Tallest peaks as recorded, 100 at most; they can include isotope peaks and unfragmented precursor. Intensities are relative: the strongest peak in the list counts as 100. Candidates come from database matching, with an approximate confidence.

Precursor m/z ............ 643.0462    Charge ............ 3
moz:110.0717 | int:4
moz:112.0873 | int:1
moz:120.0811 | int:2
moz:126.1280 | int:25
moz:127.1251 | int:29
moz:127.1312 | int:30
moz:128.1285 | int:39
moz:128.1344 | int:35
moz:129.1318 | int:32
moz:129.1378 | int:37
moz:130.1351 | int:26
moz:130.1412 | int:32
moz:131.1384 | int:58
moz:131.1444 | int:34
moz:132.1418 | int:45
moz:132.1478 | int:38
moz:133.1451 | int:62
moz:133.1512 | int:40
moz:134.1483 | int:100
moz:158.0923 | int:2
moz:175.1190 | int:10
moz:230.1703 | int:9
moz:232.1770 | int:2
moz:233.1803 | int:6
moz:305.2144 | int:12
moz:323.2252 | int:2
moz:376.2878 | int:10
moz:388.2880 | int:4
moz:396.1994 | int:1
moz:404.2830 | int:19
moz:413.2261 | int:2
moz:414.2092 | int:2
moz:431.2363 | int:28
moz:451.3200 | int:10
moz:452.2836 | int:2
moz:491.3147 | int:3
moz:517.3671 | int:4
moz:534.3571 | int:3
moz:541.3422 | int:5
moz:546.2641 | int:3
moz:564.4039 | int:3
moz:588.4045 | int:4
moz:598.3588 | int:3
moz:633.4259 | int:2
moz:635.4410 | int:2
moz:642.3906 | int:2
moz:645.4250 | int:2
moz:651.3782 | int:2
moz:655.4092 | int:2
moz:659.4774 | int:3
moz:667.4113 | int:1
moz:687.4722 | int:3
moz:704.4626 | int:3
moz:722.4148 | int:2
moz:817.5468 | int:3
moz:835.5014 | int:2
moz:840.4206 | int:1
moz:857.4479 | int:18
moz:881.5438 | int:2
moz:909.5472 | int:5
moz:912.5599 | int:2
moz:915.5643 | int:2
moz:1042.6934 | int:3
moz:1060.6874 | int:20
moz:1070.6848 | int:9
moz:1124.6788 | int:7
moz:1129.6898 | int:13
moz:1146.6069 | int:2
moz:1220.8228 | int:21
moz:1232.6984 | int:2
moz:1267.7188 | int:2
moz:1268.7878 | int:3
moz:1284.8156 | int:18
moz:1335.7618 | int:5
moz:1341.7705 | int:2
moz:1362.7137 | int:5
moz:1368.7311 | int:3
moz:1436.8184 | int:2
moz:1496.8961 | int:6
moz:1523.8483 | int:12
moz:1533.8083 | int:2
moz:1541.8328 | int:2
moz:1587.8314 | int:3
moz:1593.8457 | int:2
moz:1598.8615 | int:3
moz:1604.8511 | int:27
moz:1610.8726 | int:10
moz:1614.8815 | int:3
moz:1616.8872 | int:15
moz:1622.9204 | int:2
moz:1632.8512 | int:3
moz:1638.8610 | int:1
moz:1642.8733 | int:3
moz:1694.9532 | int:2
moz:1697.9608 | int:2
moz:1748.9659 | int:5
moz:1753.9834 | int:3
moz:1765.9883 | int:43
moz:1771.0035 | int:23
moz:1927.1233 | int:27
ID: (+304.21)-VSFK(+304.21)PTLDQQR
Certainty: very high, 99%
Modified residues: a TMTpro tag on the N-terminus and a TMTpro tag on K4 | Mass error: -0.8 ppm | From protein: Inter-alpha-trypsin inhibitor heavy chain H3 (LOC103060236, A0A9F2WBZ4) | Observed mass: 1926.117 Da | Order not fixed by the main ion series: F3-K4, P5-T6
Assignments: imm. R-NH3 = 112.09, imm. F = 120.08, tag reporter = 126.13, tag reporter = 127.13, tag reporter = 127.13, tag reporter = 128.13, tag reporter = 128.13, tag reporter = 129.13, tag reporter = 129.14, tag reporter = 130.14, tag reporter = 130.14, tag reporter = 131.14, tag reporter = 131.14, tag reporter = 132.14, tag reporter = 132.15, tag reporter = 133.15, tag reporter = 133.15, tag reporter = 134.15, y1-NH3 = 158.09, y1 = 175.12, intact tag = 305.21, a1 = 376.29, b1 = 404.28, y3-H2O = 413.23, y3-NH3 = 414.21, y3 = 431.24, b2 = 491.31, y4 = 546.26, internal SFK(+304.21) = 667.41, y7-NH3 = 840.42, y7 = 857.45, a4 = 1042.69, b4 = 1070.68, b6 = 1268.79, y9 = 1436.82, b8 = 1496.90, y10 = 1523.85, precursor = 1927.12

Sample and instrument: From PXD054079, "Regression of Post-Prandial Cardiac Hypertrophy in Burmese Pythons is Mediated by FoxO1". Taxonomy: Python bivittatus. Recorded for this sample: material: heart ventricle tissue; mixed: pooled feeding timepoints (TMT multiplex). Enzymatic digestion was performed using trypsin. Acquired on Q Exactive HF-X. Charge deconvolution was applied to those fragments whose charge was readable.